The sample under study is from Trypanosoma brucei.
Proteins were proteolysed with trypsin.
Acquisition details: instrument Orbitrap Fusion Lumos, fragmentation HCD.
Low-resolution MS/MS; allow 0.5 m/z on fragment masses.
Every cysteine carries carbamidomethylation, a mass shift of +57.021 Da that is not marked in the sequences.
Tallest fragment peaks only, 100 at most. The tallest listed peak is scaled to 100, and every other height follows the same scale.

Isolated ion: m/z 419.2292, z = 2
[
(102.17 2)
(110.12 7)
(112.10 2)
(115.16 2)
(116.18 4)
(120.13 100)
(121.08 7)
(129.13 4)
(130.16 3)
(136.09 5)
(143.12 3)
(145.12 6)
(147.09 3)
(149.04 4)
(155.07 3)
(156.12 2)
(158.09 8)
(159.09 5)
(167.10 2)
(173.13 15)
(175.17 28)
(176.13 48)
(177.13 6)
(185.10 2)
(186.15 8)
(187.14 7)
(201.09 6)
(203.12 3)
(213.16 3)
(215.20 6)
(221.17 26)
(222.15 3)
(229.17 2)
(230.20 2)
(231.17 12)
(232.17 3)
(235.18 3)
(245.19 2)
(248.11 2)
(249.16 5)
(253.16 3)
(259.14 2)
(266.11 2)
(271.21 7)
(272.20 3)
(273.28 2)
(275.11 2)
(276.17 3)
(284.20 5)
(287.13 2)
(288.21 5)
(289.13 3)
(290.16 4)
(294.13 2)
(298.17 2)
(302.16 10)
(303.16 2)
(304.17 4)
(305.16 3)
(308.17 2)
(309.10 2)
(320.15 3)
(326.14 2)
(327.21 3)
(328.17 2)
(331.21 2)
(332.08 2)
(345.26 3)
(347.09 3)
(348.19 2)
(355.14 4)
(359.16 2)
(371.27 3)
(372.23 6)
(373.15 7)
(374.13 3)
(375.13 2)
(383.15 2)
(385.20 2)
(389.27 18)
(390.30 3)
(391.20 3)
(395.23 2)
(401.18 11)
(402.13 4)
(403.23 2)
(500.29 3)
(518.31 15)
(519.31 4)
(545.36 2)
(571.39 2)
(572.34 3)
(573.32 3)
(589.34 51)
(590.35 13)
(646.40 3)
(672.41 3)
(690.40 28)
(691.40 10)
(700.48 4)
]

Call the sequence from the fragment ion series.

Precursor at m/z 419.2292 and 2+, hence neutral mass 836.444 Da.

y ions, from the C-terminus, starting at water plus a proton (19.018):
y1 175.17: +156.15 = R
y2 288.21: +113.04 = L/I
y3 389.27: +101.06 = T
y4 518.31: +129.04 = E
y5 589.34: +71.03 = A
y6 690.40: +101.06 = T
From the end of the y ladder to the whole peptide (MH+): 147.05 = F

The b ladder begins at 1.007 (a proton) and is read from the N-terminus:
b2 249.16: +248.15 = a gap that fits F + T, or M(+15.99) + T (order open)
b3 320.15: +70.99 = A

The peptide FTAETLR is the match, with a theoretical mass of 836.439 Da. The masses do not tell L from I, so that choice is not read from the ladders.

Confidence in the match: 0.99
Ion assignments:
158.09: y1-NH3
175.17: y1
221.17: a2
231.17: b2-H2O
249.16: b2
271.21: y2-NH3
288.21: y2
302.16: b3-H2O
320.15: b3
371.27: y3-H2O
389.27: y3
390.30: y3 iso1
500.29: y4-H2O
518.31: y4
519.31: y4 iso1
572.34: y5-NH3
589.34: y5
590.35: y5 iso1
672.41: y6-H2O
690.40: y6
691.40: y6 iso1